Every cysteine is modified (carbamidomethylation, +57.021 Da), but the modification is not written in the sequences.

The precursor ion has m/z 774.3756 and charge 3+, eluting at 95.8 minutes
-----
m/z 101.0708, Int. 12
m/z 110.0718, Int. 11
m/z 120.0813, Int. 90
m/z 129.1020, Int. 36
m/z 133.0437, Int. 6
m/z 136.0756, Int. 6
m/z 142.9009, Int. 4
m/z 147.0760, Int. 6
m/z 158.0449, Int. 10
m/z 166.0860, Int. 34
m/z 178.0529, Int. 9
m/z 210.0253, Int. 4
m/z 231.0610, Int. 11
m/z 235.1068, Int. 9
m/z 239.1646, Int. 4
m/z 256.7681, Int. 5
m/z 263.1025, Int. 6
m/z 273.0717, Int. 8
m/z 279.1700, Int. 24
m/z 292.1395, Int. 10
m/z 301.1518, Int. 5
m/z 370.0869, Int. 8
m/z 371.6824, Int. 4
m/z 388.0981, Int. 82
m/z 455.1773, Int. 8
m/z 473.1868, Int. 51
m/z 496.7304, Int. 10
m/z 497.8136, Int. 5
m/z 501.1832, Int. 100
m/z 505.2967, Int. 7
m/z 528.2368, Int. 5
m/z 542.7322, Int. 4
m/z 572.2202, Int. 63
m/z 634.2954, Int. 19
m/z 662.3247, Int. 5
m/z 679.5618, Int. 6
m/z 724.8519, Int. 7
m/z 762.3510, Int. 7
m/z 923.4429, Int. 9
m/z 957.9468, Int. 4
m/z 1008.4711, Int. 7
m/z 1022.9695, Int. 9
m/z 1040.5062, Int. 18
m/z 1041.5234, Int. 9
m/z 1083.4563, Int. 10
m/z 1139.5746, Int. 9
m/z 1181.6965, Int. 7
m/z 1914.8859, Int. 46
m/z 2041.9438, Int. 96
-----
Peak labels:
166.0860	y1
279.1700	y2
1040.5062	y8
1139.5746	y9
292.1395	b3
662.3247	b6
923.4429	b9
1083.4563	b10
1914.8859	b17
957.9468	b17++
101.0708	Q immonium
110.0718	H immonium
120.0813	F immonium
133.0437	C(cam) immonium
Rank 1: PGHLQEGFGCVVTNRFDQLF (good, 90%)
Mods: only the fixed ones | Elemental formula: C104H153N29O30S | Organism: Mus musculus | Stretches of unproven order: P1-H3, L4-E6, G7-G9, T13-D17

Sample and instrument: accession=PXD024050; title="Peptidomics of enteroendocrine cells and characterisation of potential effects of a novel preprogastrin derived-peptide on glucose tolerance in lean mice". The sample comes from Mus musculus. No enzymatic digestion preceded the measurement of these peptides. These spectra were measured on Q Exactive.